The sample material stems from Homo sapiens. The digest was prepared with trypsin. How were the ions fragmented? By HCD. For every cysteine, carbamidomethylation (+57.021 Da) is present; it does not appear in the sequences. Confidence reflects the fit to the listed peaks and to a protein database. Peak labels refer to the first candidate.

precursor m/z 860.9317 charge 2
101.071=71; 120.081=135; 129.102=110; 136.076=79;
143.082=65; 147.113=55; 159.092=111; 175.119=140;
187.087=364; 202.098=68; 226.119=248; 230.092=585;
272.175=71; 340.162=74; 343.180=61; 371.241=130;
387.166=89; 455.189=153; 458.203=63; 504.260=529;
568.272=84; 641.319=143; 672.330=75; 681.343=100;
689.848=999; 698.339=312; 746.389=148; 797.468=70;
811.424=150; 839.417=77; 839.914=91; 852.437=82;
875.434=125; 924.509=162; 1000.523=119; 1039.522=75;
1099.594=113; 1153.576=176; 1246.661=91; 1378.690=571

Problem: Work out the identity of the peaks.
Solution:
  175.119 y1 +R
  504.260 y4 +PMT
  641.319 y5 +H
  698.339 y6 +G
  811.424 y7 +L
  924.509 y8 +L
  1153.576 y10 +ND
  1378.690 y12 +PQ
  689.848 y12++
  746.389 y13++ +L
  230.092 b1 +[+43.0058]-W
  343.180 b2 +L
  202.098 a1
  226.119 internal-PQ
  340.162 internal-PQN
  455.189 internal-PQND
  568.272 internal-PQNDL
  101.071 immonium Q
  159.092 immonium W

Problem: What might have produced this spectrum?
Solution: [+43.0058]-WLPQNDLLGHPMTR (99%)

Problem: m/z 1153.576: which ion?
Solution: The peak at m/z 1153.576 belongs to y10, i.e. the last 10 residues (NDLLGHPMTR), charge 1+.